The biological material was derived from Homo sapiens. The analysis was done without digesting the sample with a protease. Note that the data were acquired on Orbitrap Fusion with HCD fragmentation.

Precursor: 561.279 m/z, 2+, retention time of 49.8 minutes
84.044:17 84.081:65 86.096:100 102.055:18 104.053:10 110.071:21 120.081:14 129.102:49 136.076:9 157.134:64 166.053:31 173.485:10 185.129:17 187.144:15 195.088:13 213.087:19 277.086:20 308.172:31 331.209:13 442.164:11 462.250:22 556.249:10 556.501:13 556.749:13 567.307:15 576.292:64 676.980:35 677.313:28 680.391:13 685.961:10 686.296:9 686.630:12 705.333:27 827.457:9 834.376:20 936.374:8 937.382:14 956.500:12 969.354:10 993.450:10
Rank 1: KMIGHIFEM[Oxidation] [almost certain]
Molecular formula: C50H80N12O13S2 | Theoretical neutral mass: 1120.5409 Da | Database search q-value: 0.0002 | Species: Homo sapiens | Measured neutral mass: 1120.543 Da
Peak assignments: {"imm L/I": 86.096, "imm K-NH3": 84.081, "int IGH": 308.172, "y(1)+": 166.053, "imm H": 110.071, "y(2)-H2O+": 277.086, "imm E": 102.055, "imm E-H2O": 84.044, "b(5)+": 567.307, "imm F": 120.081, "b(6)+": 680.391, "b(8)+": 956.500, "y(3)+": 442.164, "imm M": 104.053, "y(8)+": 993.450, "b(7)+": 827.457}